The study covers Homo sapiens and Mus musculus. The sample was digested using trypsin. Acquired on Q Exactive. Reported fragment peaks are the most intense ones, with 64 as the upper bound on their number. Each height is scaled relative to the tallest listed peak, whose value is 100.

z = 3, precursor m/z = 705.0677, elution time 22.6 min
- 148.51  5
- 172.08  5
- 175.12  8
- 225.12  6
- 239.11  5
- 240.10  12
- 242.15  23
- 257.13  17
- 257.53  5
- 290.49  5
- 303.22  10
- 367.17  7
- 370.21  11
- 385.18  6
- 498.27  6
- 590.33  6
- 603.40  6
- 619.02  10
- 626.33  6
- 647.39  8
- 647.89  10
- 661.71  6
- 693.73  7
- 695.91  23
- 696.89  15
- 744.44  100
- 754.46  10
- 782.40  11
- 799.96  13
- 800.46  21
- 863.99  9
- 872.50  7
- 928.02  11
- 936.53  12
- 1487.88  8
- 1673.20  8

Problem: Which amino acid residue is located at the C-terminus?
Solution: Arginine (R).

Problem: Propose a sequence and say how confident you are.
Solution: IQQQQPPPGEKKPKPEKR
Match probability: 99%

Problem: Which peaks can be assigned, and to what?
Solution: 175.12: y1, 303.22: y2, 754.46: y6, 647.39: y11^2+, 695.91: y12^2+, 1487.88: y13, 744.44: y13^2+, 872.50: y15^2+, 936.53: y16^2+, 242.15: b2, 370.21: b3, 498.27: b4, 626.33: b5, 799.96: y14-NH3^2+, 863.99: y15-NH3^2+, 928.02: y16-NH3^2+, 225.12: b2-NH3, 257.13: internal QQ, 385.18: internal QQQ, 647.89: y11^2+ iso1, 800.46: y14-NH3^2+ iso1

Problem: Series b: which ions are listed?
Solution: b2, b3, b4 and b5.

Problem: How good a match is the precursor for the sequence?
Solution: m/z (calc) = 705.0674; error = +0.4 ppm.

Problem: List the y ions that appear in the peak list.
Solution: y1, y2, y6, y11, y12, y13, y15 and y16.